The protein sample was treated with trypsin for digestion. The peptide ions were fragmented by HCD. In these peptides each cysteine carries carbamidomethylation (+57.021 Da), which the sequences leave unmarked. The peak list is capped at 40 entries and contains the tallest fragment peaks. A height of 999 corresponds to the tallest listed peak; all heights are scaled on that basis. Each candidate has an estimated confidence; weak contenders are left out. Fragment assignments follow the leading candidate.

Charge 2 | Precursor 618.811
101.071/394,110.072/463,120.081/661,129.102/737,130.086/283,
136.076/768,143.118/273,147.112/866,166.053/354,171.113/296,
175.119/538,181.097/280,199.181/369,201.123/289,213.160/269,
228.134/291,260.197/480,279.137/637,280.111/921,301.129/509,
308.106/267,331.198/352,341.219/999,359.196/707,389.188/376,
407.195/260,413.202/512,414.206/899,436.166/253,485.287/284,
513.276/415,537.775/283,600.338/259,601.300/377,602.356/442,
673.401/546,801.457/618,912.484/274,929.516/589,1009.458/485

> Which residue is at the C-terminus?
That is arginine (R).

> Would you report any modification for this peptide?
No reportable modification.

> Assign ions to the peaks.
ion	m/z
immonium Q	101.071
immonium F	120.081
y(1)	175.119
a(2)	280.111
b(2)	308.106
int(VQL)	341.219
b(3)	436.166
y(4)-H2O	485.287
y(5)	602.356
y(6)	673.401
y(7)	801.457
y(8)-NH3	912.484
y(8)	929.516

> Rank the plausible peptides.
CFQQAVQLSR
Confidence in the match: near certain, 99%
Not ruled out: none found

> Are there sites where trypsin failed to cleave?
None.

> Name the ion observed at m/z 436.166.
m/z 436.166: b(3), the first 3 residues (CFQ), charge 1+.

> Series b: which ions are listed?
b2 and b3.

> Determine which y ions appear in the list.
y1, y5, y6, y7 and y8.